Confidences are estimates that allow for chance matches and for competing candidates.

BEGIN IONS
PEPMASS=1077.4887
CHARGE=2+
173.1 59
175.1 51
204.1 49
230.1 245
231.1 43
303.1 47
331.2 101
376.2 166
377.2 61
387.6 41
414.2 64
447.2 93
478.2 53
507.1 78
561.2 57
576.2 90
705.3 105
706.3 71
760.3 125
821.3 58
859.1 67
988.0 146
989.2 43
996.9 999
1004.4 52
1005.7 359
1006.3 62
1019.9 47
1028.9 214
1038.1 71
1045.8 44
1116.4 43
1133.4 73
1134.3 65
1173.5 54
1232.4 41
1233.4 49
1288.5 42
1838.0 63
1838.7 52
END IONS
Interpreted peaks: 1028.9 -> precursor-H3PO4(2+), 376.2 -> y1, 705.3 -> y4, 331.2 -> b1, 447.2 -> y2, 576.2 -> y3, 1133.4 -> y8-H3PO4, 1134.3 -> y8-H3PO4 13C, 377.2 -> y1 13C, 478.2 -> b2, 1004.4 -> y7-H3PO4, 303.1 -> a1, 1232.4 -> y9-H3PO4
Top hit: [TMT6plex]-TM[Oxidation]FAQVES[Phospho]DDEEAK[TMT6plex]
Confidence in the match: firm
Observed mass: 2152.963 Da

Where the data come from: Source species: Homo sapiens. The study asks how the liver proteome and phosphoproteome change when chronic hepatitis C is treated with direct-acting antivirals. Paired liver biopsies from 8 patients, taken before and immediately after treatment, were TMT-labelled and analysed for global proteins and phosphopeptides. The sample: material: liver biopsy; clinical group: chronic hepatitis C virus infection; treatment: before and after direct-acting antiviral therapy mixed in TMT plex. These spectra were measured on Orbitrap Fusion. MS2 resolution: low (0.5 m/z tolerance).